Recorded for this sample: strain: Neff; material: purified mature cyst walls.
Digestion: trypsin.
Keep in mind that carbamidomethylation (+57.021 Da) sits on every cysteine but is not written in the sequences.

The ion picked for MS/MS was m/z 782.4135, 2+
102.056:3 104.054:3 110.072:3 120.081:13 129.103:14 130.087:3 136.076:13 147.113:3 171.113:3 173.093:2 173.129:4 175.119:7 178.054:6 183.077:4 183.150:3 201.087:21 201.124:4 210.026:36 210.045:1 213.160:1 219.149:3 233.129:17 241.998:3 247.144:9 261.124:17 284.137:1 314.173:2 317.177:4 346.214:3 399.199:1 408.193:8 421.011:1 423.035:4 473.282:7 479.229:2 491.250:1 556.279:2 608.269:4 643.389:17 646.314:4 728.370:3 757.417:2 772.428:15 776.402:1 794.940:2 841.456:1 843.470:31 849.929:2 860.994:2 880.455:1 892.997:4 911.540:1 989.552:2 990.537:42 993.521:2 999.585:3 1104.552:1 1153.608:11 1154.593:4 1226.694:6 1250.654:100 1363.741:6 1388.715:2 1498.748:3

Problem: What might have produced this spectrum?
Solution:
  EAIPYFAEGLGAVAR 0.99

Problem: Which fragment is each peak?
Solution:
- a1, 102.056
- immonium F, 120.081
- immonium Y, 136.076
- int. GL, 171.113
- a2, 173.093
- y1, 175.119
- b2-H2O, 183.077
- b2, 201.087
- int. PY-CO, 233.129
- int. PY, 261.124
- b3, 314.173
- int. PYF, 408.193
- y5, 473.282
- int. PYFA, 479.229
- b5-H2O, 556.279
- int. PYFAE, 608.269
- y7, 643.389
- y8, 772.428
- y9, 843.470
- y10, 990.537
- y11, 1153.608
- y12, 1250.654
- y13, 1363.741

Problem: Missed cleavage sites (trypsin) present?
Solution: No.

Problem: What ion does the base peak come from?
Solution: m/z 1250.654 represents y12, namely the last 12 residues (PYFAEGLGAVAR), charge 1+.